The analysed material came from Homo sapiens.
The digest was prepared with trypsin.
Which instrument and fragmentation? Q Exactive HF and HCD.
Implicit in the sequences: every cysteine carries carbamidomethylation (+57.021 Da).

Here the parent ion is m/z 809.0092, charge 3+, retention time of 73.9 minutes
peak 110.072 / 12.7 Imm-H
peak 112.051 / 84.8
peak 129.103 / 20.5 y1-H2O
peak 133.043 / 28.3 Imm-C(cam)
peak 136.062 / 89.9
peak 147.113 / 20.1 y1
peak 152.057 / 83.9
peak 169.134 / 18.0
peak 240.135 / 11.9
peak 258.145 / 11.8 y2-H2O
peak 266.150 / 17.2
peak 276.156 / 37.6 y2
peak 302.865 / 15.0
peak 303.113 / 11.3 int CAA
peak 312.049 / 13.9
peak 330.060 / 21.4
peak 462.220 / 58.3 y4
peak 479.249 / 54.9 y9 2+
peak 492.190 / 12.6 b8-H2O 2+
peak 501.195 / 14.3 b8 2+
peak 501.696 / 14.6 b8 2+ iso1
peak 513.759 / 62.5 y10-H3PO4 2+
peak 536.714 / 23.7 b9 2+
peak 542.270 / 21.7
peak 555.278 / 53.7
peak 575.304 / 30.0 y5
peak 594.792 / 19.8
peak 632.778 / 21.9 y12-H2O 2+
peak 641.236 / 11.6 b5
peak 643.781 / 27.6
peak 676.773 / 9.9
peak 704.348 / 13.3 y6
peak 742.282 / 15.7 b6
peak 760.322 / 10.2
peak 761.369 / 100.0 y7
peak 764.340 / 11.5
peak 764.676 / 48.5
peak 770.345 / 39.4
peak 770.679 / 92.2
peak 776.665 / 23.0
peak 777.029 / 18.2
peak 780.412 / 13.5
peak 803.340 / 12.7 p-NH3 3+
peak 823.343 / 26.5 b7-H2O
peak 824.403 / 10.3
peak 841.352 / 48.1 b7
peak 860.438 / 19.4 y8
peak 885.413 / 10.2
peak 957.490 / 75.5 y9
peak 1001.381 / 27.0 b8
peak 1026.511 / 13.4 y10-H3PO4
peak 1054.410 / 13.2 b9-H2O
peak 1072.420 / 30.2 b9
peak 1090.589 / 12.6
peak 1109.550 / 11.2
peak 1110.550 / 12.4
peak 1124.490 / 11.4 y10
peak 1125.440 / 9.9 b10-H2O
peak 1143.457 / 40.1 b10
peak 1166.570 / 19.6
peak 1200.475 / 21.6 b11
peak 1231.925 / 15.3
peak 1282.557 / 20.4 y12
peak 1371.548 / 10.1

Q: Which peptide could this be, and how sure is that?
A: EMEHNTVCAAGTS[+79.9663]PVGEIGEEK 0.99

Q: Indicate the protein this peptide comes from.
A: Protein SON (SON, P18583), residues 1544 to 1565.